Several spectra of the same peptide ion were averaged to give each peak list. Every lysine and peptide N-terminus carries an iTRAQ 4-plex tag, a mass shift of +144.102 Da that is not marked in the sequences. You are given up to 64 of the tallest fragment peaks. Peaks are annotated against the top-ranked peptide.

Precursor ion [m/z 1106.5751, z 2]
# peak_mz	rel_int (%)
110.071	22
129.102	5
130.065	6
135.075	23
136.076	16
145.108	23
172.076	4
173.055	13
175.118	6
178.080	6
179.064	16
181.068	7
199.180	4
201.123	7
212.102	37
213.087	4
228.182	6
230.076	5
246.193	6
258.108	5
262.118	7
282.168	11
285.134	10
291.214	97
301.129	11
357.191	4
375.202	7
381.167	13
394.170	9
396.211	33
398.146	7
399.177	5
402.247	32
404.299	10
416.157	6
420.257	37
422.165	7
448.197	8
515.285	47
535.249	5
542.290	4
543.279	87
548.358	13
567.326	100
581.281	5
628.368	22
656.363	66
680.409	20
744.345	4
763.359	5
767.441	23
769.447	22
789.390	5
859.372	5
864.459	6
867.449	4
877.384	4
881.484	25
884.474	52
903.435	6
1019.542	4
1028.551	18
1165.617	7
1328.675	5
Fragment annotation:
291.214,y1
420.257,y2
567.326,y3
680.409,y4
767.441,y5
881.484,y6
1028.551,y7
1165.617,y8
1328.675,y9
282.168,b1
396.211,b2
543.279,b3
656.363,b4
769.447,b5
884.474,b6
402.247,y2-H2O
864.459,y6-NH3
867.449,b6-NH3
515.285,a3
628.368,a4
201.123,internal SI
262.118,internal NF
285.134,internal HF
301.129,internal YH
375.202,internal NFL
399.177,internal HFN
416.157,internal DYH
448.197,internal YHF
110.071,immonium H
136.076,immonium Y
145.108,tag ion
Peptide: HNFLLDYHFNSIFEK
Estimated confidence: 0.99
Modifications: only the fixed ones; Formula: C100[13C]6H150N24[15N]2O26; Calculated mass: 2211.1357 Da; Bonds covered: 14 of 14; Order taken from the database: none

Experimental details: Source species: Plasmodium falciparum. These are HCD spectra.